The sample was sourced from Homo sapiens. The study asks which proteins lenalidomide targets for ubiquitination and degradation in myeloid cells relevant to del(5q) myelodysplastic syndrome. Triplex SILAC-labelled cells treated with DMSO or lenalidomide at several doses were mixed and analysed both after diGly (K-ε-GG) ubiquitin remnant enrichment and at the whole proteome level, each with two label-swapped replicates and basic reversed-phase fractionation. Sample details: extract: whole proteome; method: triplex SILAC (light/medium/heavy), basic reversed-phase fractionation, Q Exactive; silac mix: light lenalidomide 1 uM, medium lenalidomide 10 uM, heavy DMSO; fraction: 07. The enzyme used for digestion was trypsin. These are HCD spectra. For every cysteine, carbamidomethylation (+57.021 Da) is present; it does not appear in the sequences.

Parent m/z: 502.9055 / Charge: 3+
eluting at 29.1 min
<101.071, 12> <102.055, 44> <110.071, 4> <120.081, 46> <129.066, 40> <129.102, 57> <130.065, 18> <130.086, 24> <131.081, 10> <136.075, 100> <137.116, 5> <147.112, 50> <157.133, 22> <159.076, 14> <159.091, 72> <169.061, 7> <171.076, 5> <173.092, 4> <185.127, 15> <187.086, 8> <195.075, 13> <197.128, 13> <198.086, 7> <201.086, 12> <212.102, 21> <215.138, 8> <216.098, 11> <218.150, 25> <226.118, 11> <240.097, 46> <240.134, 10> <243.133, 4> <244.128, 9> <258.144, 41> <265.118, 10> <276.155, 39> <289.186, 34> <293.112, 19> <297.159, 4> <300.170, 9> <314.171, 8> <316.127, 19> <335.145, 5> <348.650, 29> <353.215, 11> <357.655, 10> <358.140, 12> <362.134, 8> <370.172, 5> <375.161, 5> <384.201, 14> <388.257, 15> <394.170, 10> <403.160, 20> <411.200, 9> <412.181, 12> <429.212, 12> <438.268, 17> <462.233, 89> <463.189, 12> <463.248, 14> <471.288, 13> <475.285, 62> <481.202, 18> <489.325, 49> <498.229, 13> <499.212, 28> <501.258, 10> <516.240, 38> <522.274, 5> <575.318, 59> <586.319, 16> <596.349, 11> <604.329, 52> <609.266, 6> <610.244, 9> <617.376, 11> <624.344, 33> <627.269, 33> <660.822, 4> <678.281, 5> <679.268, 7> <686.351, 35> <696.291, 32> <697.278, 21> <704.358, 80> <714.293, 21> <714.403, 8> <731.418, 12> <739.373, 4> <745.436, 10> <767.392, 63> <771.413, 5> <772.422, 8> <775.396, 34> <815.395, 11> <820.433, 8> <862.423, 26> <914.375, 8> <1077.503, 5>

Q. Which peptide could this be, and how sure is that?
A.
#1 EGDKSQSAEIWEK	confident

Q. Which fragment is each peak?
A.
| m/z | ion |
|---|---|
| 101.07 | imm. Q |
| 102.06 | a1 |
| 129.10 | y1-H2O |
| 130.09 | y1-NH3 |
| 147.11 | y1 |
| 159.08 | a2 |
| 159.09 | imm. W |
| 169.06 | b2-H2O |
| 258.14 | y2-H2O |
| 276.16 | y2 |
| 314.17 | int(AEI) |
| 357.66 | b7-H2O(2+) |
| 411.20 | int(EIW-H2O) |
| 412.18 | b4-H2O |
| 429.21 | int(EIW) |
| 462.23 | y3 |
| 499.21 | b5-H2O |
| 575.32 | y4 |
| 627.27 | b6-H2O |
| 660.82 | y11(2+) |
| 686.35 | y5-H2O |
| 704.36 | y5 |
| 775.40 | y6 |
| 862.42 | y7 |
| 914.38 | b9-H2O |

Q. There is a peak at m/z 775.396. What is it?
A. m/z 775.396, ion y6, the last 6 residues (AEIWEK), charge 1+.

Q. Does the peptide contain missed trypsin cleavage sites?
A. 1 missed, following K4.

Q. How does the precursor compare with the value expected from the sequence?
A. Expected m/z 502.9072; deviation -3.4 ppm.

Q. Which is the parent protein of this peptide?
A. Arginine/serine-rich coiled-coil protein 2 (RSRC2, Q7L4I2), residues 344 to 356.